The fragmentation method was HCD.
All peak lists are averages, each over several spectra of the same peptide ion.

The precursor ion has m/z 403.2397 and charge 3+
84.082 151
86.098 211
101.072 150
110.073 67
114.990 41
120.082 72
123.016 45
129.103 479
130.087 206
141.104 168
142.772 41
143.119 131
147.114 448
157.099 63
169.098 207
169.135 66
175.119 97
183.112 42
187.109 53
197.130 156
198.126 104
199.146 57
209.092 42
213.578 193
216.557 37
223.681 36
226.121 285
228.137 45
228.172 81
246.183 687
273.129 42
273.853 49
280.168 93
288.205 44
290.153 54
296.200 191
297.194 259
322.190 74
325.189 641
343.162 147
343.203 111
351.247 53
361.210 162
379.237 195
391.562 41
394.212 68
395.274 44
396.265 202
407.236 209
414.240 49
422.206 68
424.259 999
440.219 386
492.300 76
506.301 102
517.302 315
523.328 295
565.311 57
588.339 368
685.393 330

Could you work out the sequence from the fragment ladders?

In neutral form, the 3+ precursor at m/z 403.2397 has a mass of 1206.697 Da.

Reading the y ions from the C-terminus, with water plus a proton (19.018) as the start:
y1 147.114: +128.096 = K
y2 246.183: +99.069 = V
y3 361.210: +115.027 = D
y(n) 517.302: +156.092 = maybe R, or G + V; order not shown
y(n) 588.339: +71.037 = A
y(n) 685.393: +97.054 = P
Delta (MH+ - last y): 522.31 = an unread stretch

b ladder (N-terminus first), start = proton (1.007):
b2 226.121: +225.114 = maybe P + Q; order not shown
b3 325.189: +99.068 = V
b4 424.259: +99.070 = V
b5 523.328: +99.069 = V

Putting the steps together: [225.114 Da]VVVPA[156.092 Da]DVK. This is not a full sequence.

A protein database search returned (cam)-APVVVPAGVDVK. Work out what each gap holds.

(cam)-AP weighs 225.111, for the gap of 225.114.
GV weighs 156.090, for the gap of 156.092.
Peptide mass: 1206.697 Da (calculated).

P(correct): 99%
Ions assigned:
ion	m/z
y1 +K	147.114
y2 +V	246.183
y3 +D	361.210
y5 +GV	517.302
y6 +A	588.339
y7 +P	685.393
y7++	343.203
b2 +(cam)-AP	226.121
b3 +V	325.189
b4 +V	424.259
b5 +V	523.328
y1-H2O	129.103
y1-NH3	130.087
y2-H2O	228.172
a1	101.072
a2	198.126
a3	297.194
a4	396.265
internal-PA-CO	141.104
internal-GV	157.099
internal-PA	169.098
internal-PV-CO	169.135
internal-PV	197.130
internal-VV	199.146
internal-AGV	228.137
internal-PVV	296.200
internal-AGVD	343.162
internal-PVVV	395.274
internal-PAGVD	440.219
Imm-K-NH3	84.082